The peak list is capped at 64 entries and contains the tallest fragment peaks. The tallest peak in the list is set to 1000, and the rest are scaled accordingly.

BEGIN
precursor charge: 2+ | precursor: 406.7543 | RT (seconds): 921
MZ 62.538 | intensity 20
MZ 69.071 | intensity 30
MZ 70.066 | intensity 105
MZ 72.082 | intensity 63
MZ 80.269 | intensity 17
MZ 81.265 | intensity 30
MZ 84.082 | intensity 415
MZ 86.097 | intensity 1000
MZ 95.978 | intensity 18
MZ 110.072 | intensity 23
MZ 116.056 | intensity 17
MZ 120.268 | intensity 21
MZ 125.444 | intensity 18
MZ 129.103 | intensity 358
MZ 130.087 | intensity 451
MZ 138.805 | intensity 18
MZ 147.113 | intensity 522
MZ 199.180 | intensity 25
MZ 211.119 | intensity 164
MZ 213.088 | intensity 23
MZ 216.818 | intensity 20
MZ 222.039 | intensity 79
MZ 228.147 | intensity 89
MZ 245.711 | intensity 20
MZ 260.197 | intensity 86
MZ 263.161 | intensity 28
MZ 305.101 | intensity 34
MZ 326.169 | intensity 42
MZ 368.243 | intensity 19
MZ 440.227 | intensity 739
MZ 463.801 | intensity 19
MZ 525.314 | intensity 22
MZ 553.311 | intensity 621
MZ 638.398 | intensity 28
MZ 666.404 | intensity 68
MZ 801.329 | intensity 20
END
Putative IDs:
- ARPDLIK, probability 0.90
Modified residues: none
Molecular formula: C36H65N11O10
Precursor error: +3.0 ppm
Explained intensity: 88%
Bond coverage: 4 of 6
Protein: fumarate reductase (NADH) (SMACR_05782, A0A8S8ZKZ3)
Residues: 80-86
Species: Sordaria macrospora
Residues the ladder does not order: A1-R2, P3-D4
Explained peaks: 70.07 [Imm-P], 84.08 [Imm-K-17], 86.10 [Imm-L/I], 129.10 [y1-18], 130.09 [y1-17], 147.11 [y1], 211.12 [b2-17], 213.09 [PD internal], 228.15 [b2], 260.20 [y2], 326.17 [PDL internal], 440.23 [b4], 525.31 [a5], 553.31 [b5]

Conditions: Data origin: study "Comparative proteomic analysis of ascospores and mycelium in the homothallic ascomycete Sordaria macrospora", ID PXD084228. Source organism: Sordaria macrospora. Recorded for this sample: genotype: wild type; medium: SWG medium. The digest was prepared with trypsin. Run on Q Exactive HF, fragmented with HCD.